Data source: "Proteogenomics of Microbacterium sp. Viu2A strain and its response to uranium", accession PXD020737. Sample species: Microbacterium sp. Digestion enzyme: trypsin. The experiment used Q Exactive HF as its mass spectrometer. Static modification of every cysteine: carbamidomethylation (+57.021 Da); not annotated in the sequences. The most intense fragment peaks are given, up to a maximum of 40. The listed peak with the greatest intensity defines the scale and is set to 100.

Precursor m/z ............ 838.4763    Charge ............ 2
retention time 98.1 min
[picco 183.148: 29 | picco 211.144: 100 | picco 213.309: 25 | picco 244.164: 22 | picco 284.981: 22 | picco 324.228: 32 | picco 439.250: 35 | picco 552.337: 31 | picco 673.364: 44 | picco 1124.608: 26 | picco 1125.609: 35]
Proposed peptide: IPLLDPSPAVPGGFAPK
Confidence in the match: 0.90
Modifications: none | Elemental formula: C80H126N18O21 | Calculated mass: 1674.9345 Da | Precursor error: +2.1 ppm | Matched intensity: 88% | Cleavages seen: 5 of 16 | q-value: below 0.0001 | Precursor neutral mass: 1674.938 Da | Order taken from the database: I1-P2, L4-D5, P6-V10, P11-A15, P16-K17
Ions assigned:
a2 183.148
b2 211.144
y2 244.164
b3 324.228
int(PLLD) 439.250
b5 552.337
y7 673.364
y12 1124.608
y12 isotope 1125.609